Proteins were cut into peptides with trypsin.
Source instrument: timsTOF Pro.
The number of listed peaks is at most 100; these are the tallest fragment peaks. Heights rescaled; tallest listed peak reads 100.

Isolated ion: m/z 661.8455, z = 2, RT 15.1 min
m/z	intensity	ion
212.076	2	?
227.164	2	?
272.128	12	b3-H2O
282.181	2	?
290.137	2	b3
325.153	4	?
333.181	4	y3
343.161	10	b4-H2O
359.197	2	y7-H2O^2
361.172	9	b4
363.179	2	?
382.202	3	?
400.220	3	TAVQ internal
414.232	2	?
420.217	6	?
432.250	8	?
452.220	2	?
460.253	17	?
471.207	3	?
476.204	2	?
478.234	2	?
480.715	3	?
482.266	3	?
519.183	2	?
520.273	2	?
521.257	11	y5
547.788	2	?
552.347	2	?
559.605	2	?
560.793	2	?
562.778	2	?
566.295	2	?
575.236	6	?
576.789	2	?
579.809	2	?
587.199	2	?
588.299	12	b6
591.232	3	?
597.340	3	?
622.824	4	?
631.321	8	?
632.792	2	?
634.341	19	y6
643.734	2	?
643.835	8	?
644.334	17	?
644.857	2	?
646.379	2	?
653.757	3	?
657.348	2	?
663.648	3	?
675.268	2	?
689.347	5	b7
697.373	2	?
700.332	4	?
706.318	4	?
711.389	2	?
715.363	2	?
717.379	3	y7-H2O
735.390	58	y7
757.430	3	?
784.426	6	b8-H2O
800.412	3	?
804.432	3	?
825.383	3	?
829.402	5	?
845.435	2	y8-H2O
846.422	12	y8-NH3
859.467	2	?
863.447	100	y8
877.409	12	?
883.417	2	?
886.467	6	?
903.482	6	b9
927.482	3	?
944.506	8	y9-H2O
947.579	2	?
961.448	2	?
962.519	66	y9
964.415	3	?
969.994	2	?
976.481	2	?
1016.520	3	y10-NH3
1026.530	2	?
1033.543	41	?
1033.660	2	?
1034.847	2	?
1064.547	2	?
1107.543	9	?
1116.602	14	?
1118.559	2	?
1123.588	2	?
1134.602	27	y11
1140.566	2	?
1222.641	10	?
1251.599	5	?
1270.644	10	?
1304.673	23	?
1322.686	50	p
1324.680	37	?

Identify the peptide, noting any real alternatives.
1. TSTAVQTLTSADK | very high, 99%

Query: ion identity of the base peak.
m/z 863.447 is identified as y8, representing the last 8 residues (QTLTSADK), charge 1+.

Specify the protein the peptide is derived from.
Titin (L914_14944, W2MTN9), residues 3114 to 3126; it is shared, with other genes numbering 3.

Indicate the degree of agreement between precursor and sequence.
With a calculated m/z of 661.8435, the error comes to +3.0 ppm.

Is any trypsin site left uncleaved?
No, none.